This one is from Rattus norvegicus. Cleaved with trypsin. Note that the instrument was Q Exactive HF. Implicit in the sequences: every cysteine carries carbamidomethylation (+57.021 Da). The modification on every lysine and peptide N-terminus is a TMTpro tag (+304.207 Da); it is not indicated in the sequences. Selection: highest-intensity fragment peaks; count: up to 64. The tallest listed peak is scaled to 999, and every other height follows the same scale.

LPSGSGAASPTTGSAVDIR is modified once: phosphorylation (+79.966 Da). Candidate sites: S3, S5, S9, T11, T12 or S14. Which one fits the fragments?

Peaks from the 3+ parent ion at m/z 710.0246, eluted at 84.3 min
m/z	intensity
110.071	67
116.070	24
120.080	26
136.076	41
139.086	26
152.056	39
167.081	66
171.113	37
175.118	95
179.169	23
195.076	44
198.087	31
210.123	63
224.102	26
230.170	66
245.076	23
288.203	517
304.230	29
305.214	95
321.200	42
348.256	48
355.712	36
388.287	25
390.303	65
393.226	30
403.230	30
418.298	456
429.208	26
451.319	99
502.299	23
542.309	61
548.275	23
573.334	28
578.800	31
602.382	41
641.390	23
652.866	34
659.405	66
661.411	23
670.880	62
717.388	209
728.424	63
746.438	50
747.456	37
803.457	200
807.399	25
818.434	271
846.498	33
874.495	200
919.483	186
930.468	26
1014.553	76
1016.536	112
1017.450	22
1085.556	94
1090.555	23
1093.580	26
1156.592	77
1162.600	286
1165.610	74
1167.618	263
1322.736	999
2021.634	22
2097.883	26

The modification resides on S9; written in full, LPSGSGAAS[+79.9663]PTTGSAVDIR. Looking at y9 at 919.483 and y10 at 1016.536, the match is with S9, not with T11. The observation of y8 at 818.434, y9 at 919.483 and y10 at 1016.536 is consistent with S9 and inconsistent with T12. The evidence from b5 at 746.438, b6 at 803.457 and b7 at 874.495 fits S9 and not S5.

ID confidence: firm, 99%
Fragment assignments: int(AV) at 171.113, y1 at 175.118, y2 at 288.203, intact tag at 305.214, a1 at 390.303, y3 at 403.230, b1 at 418.298, y4 at 502.299, y5 at 573.334, y12-98^2 at 578.800, b3 at 602.382, b4-18 at 641.390, b4 at 659.405, y7 at 717.388, b5-18 at 728.424, b5 at 746.438, b6 at 803.457, y8 at 818.434, a7 at 846.498, b7 at 874.495, y9 at 919.483, b9-98 at 1014.553, y10 at 1016.536, y11-98 at 1085.556, y12-98 at 1156.592